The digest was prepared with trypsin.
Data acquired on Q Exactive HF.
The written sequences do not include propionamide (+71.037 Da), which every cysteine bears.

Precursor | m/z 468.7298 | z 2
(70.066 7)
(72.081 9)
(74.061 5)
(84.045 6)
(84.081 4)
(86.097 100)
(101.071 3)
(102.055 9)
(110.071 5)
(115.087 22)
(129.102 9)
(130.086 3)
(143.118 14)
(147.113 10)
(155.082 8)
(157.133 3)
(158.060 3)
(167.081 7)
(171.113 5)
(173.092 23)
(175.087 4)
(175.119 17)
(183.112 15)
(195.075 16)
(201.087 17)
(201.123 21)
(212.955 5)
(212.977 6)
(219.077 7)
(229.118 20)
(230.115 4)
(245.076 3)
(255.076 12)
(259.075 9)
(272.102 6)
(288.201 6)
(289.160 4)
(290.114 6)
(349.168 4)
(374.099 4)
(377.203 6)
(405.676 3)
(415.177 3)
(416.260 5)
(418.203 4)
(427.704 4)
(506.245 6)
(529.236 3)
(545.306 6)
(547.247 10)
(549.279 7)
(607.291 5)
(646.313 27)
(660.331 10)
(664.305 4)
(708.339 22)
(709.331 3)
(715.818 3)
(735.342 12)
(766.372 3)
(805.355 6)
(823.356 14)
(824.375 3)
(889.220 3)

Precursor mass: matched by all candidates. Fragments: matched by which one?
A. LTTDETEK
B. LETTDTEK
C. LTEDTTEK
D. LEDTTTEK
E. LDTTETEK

Answer: E (LDTTETEK).

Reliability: 99%
Peaks accounted for: 74.061 immonium T, 84.045 immonium E-H2O, 84.081 immonium K-NH3, 86.097 immonium L/I, 102.055 immonium E, 129.102 y1-H2O, 130.086 y1-NH3, 147.113 y1, 201.123 a2, 229.118 b2, 377.203 y3, 506.245 y4, 607.291 y5, 708.339 y6, 805.355 y7-H2O, 823.356 y7